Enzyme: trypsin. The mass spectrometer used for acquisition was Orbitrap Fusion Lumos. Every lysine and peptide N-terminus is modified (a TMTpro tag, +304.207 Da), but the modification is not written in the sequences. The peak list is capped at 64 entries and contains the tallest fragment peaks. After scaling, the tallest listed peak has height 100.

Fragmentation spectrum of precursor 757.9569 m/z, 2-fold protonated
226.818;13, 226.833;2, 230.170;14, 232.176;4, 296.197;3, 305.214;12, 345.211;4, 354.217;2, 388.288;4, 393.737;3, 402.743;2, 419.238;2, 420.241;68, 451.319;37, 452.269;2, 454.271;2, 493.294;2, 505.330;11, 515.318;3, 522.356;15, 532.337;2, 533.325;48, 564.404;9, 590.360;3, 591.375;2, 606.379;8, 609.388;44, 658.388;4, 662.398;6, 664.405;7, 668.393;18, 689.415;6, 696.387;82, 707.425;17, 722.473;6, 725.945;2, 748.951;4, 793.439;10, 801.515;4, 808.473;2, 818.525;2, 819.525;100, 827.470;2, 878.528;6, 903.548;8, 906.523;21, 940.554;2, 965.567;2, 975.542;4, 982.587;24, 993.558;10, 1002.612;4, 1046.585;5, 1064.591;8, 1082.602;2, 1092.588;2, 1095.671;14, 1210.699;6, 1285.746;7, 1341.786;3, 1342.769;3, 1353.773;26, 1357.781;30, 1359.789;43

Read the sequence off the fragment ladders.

The precursor at m/z 757.9569 with charge 2+ has a neutral mass of 1513.899 Da.

With water plus a proton (19.018) as the starting point, the y ladder from the C-terminus reads:
y1 451.319: +432.301 = K(+304.21)
y2 522.356: +71.037 = A
y3 609.388: +87.032 = S
y4 722.473: +113.085 = L/I
y5 819.525: +97.052 = P
y6 982.587: +163.062 = Y
y7 1095.671: +113.084 = L/I
Between the last y ion and the whole peptide (MH+): 419.24 = D with the terminal +304.21

The b ions, taken from the N-terminus, build up from a proton (1.007):
b1 420.241: +419.234 = D with the terminal +304.21
b2 533.325: +113.084 = L/I
b3 696.387: +163.062 = Y
b4 793.439: +97.052 = P
b5 906.523: +113.084 = L/I
b6 993.558: +87.035 = S
b7 1064.591: +71.033 = A
Last b ion to whole peptide (MH+, less water): 432.30 = K(+304.21)

DIYPISAK matches; calculated mass 1513.900 Da. Caveat: nothing in these steps tells L from I.

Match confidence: 99%
Peaks accounted for:
ion	m/z
tag ion	305.214
b1	420.241
y1	451.319
a2	505.330
b2-H2O	515.318
y2	522.356
b2	533.325
y3-H2O	591.375
y3	609.388
a3	668.393
b3	696.387
y4	722.473
precursor-H2O^2	748.951
b4	793.439
y5-H2O	801.515
y5	819.525
a5	878.528
b5	906.523
y6-NH3	965.567
b6-H2O	975.542
y6	982.587
b6	993.558
b7-H2O	1046.585
b7	1064.591
y7	1095.671